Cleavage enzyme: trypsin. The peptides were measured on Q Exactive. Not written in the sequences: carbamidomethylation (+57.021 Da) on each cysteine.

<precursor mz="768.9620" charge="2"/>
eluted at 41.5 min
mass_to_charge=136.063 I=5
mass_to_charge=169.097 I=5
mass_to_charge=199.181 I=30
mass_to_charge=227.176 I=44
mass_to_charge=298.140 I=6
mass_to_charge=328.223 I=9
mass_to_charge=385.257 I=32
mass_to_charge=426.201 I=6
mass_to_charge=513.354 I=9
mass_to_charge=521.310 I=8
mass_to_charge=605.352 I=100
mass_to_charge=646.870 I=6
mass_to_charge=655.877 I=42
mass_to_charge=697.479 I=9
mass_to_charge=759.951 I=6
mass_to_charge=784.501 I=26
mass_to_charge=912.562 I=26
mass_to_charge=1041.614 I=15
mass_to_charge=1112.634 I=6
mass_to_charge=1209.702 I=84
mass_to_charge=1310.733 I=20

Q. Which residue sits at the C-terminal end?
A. Arginine, i.e. R.

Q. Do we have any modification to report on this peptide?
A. No reportable modification.

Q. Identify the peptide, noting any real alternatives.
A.
#1 LLTPAEQSAIKPLR | firm, 99%

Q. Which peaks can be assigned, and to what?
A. 169.097 int(PA) | 199.181 a2 | 227.176 b2 | 298.140 int(PAE) | 328.223 b3 | 385.257 y3 | 426.201 int(PAEQ) | 513.354 y4 | 521.310 y9^2 | 605.352 y11^2 | 646.870 y12-18^2 | 655.877 y12^2 | 697.479 y6 | 759.951 p-18^2 | 784.501 y7 | 912.562 y8 | 1041.614 y9 | 1112.634 y10 | 1209.702 y11 | 1310.733 y12

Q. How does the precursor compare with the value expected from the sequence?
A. The expected m/z is 768.9590, making the error +3.8 ppm.

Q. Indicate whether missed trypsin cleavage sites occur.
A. Zero.

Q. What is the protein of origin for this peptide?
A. Hypothetical peptidase (BruAb1_1746, Q57BC0), residues 428 to 441.